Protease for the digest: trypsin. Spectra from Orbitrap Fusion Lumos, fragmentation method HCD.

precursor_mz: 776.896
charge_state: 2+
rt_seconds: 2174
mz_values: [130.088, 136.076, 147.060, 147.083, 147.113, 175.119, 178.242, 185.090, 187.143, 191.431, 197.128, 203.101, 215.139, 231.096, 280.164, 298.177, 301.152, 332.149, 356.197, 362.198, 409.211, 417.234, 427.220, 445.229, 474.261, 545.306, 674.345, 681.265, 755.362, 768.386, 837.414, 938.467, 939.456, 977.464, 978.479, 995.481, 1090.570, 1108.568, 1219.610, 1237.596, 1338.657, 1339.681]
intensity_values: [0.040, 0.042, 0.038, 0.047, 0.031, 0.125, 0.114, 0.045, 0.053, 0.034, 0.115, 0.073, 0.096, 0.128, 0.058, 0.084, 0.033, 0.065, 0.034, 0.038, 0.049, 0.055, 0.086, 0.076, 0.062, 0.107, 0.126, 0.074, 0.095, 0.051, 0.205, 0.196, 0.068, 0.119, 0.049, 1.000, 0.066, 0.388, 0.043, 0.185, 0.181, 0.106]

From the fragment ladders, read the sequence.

Precursor m/z 776.896, charge 2+, neutral mass 1551.777 Da.

y series, read from the C-terminus, starting from water plus a proton (19.018):
y1 175.119: +156.101 = R
y? 474.261: +299.142 = a gap (residues unknown)
y? 545.306: +71.045 = A
y? 674.345: +129.039 = E
y? 837.414: +163.069 = Y
y? 938.467: +101.053 = T
y? 995.481: +57.014 = G
y? 1108.568: +113.087 = L/I
y? 1237.596: +129.028 = E
y? 1338.657: +101.061 = T
MH+ exceeds the last y ion by 214.13, corresponding to a gap that may be L/I + T (this step gives no order)

b series (read from the N-terminus; start 1.007, a proton):
b2 215.139: +214.132 = a gap that may be L/I + T (this step gives no order)
b4 445.229: +230.090 = a gap that may be E + T, or M + V (this step gives no order)

Partial sequence: {214.132}TELGTYEA{299.142}R. Leu and Ile weigh the same, so both are written L.

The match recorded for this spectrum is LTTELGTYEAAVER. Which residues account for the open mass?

LT weighs 214.132, for the gap of 214.132.
AVE weighs 299.148, for the gap of 299.142.
The peptide's calculated mass is 1551.778 Da.

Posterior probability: 99%
What each peak is: y1 at 175.12, y4 at 474.26, y5 at 545.31, y6 at 674.35, y7 at 837.41, y8 at 938.47, y9 at 995.48, y10 at 1108.57, y11 at 1237.60, y12 at 1338.66, b2 at 215.14, b4 at 445.23, y9-H2O at 977.46, y10-H2O at 1090.57, y11-H2O at 1219.61, b2-H2O at 197.13, b3-H2O at 298.18, b4-H2O at 427.22, a2 at 187.14, a4 at 417.23, prec-NH3++ at 768.39, internal-TT at 203.10, internal-TE at 231.10, immonium Y at 136.08